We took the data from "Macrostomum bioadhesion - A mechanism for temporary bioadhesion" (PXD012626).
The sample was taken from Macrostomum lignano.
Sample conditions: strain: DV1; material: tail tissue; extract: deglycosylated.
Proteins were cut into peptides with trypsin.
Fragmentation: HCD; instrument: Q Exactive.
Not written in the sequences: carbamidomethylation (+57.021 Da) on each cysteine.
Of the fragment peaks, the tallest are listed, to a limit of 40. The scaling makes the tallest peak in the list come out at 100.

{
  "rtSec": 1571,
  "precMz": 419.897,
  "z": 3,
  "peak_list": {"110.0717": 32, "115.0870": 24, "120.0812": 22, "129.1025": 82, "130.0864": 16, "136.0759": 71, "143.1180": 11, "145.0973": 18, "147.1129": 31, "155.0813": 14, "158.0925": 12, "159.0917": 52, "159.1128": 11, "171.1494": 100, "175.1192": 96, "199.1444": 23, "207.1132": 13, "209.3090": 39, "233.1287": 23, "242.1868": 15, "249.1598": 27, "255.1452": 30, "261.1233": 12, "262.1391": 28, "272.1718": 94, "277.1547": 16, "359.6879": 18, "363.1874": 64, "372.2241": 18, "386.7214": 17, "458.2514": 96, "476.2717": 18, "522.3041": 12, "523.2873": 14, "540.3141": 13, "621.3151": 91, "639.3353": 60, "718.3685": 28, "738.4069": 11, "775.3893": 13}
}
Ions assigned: y3 458.2514; y1 175.1192; y2 272.1718; y4 621.3151; b2++ 129.1025; Imm-Y 136.0759; Imm-W 159.0917; y2-NH3 255.1452; y5 718.3685; int PY-CO 233.1287; y5++ 359.6879; b5-NH3 523.2873; int PG 155.0813; b5 540.3141; y6 775.3893; b5-H2O 522.3041; y1-NH3 158.0925; int PY 261.1233
Peptide matches:
- KKEPGPYWPR, high
Modifications: none
Molecular formula: C60H88N16O14
Theoretical neutral mass: 1256.6666 Da
Cleavages seen: 7 of 9
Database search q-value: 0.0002
Observed mass: 1256.669 Da
Order not shown by the fragments: E3-P4